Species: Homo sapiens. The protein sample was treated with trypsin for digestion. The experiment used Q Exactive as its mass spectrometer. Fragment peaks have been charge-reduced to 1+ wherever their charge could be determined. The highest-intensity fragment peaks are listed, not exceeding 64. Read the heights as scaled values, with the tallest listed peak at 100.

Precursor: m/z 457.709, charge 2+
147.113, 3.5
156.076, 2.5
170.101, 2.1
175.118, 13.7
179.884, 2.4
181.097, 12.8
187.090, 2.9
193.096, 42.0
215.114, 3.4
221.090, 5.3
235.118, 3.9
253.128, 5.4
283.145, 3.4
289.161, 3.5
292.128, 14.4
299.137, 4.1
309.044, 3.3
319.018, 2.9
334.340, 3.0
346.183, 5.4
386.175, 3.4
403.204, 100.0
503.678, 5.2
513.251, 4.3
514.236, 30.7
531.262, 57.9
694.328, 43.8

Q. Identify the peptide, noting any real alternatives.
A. GYYQGGGGR (prob. 0.99)

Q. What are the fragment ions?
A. {"y1+": 175.118, "a2+": 193.096, "y2-NH3+": 215.114, "b2+": 221.090, "y3+": 289.161, "internal YQ": 292.128, "y4+": 346.183, "y5-NH3+": 386.175, "y5+": 403.204, "y6-NH3+": 514.236, "y6+": 531.262, "y7+": 694.328}